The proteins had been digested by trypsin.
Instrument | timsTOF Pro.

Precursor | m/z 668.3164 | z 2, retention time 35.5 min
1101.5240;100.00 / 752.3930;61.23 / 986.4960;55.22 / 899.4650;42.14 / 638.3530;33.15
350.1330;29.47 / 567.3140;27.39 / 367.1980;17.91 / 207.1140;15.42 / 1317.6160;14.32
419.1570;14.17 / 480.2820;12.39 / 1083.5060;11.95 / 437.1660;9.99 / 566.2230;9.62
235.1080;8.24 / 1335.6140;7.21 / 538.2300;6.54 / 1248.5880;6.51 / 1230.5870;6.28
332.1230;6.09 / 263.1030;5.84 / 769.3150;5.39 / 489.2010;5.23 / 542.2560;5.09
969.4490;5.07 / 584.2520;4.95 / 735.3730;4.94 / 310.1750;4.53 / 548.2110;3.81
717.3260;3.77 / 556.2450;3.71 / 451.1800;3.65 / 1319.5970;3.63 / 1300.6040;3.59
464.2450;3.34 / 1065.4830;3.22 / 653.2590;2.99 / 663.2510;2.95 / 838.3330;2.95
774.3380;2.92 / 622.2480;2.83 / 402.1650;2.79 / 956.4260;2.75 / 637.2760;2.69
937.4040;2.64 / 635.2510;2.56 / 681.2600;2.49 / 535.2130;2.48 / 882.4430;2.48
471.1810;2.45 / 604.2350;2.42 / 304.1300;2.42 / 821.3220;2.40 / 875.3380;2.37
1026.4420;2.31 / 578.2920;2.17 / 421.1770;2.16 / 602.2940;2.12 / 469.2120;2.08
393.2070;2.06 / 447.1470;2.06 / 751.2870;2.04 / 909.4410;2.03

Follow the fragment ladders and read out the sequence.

The neutral mass is 1334.618 Da for the 2+ precursor at m/z 668.3164.

Starting from water plus a proton (19.018), the y series reads from the C-terminus:
y2 310.1750: +291.1572 = a gap that could be K + Y
y3 367.1980: +57.0230 = G
y4 480.2820: +113.0840 = L/I
y5 567.3140: +87.0320 = S
y6 638.3530: +71.0390 = A
y7 752.3930: +114.0400 = N
y8 899.4650: +147.0720 = F
y9 986.4960: +87.0310 = S
y10 1101.5240: +115.0280 = D
y11 1248.5880: +147.0640 = F
Mass difference, last y ion to MH+: 87.04 = S

b series read N-terminus first; origin at a proton (1.007):
b2 235.1080: +234.1007 = a gap that could be A + Y, or F + S, or H + P
b3 350.1330: +115.0250 = D
b4 437.1660: +87.0330 = S
b(n) 769.3150: +332.1490 = unidentified residues
b(n) 1026.4420: +257.1270 = a gap that could be A + W, or E + K
Delta mass, final b ion to full peptide (MH+ minus water): 291.17 = a gap that could be K + Y

These singly charged ions give only part of the sequence: SFDSFNASLG[gap 291.1572]. Leu and Ile weigh the same, so both are written L.

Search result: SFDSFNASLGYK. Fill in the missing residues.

YK weighs 291.158, for the gap of 291.1572.
Peptide mass: 1334.614 Da (calculated).

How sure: 99%
Assignments: y10 at 1101.5240, y7 at 752.3930, y9 at 986.4960, y8 at 899.4650, y6 at 638.3530, b3 at 350.1330, y5 at 567.3140, y3 at 367.1980, a2 at 207.1140, b4-H2O at 419.1570, y4 at 480.2820, y10-H2O at 1083.5060, b4 at 437.1660, b5-H2O at 566.2230, b2 at 235.1080, precursor at 1335.6140, y11 at 1248.5880, y11-H2O at 1230.5870, b3-H2O at 332.1230, internal-FD at 263.1030, b7 at 769.3150, y10-H2O++ at 542.2560, y7-NH3 at 735.3730, y2 at 310.1750, b8-H2O at 838.3330, b6-NH3 at 681.2600, y8-NH3 at 882.4430, b10 at 1026.4420